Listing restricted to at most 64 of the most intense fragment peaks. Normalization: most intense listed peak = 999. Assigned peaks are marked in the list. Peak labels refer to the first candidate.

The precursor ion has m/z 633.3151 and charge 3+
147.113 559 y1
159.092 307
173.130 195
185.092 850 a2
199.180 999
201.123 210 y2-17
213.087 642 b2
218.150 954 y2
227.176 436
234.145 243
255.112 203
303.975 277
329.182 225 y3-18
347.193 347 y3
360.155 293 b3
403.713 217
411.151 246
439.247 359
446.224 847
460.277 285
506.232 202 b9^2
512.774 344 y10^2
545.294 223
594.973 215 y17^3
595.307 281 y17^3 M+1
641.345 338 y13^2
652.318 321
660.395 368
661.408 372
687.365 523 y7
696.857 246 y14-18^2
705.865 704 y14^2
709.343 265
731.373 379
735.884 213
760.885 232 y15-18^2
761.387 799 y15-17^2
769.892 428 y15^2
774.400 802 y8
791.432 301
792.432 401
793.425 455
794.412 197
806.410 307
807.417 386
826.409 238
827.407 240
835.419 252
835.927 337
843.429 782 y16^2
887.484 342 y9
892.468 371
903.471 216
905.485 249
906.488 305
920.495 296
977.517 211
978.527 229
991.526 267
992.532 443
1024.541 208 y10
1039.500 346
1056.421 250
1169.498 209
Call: DPFQESGLHLSPTAAEAK
Confidence in the match: very high
Calculated monoisotopic mass: 1896.9218 Da; Mass error: +0.9 ppm; Backbone bonds with an ion: 12 of 17; Measured neutral mass: 1896.923 Da
Apparently also in the isolation window: ILEAHQNVAQMSLIEAK [z=3] - b2 227.176, y4 460.277, y6 660.395, y7 791.432, b8 905.485

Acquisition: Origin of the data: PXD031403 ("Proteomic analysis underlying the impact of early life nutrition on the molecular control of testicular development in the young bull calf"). Species: Bos taurus. Recorded for this sample: material: testes parenchyma. Protease: trypsin. The peptide ions were fragmented by HCD; the mass spectrometer was Q Exactive.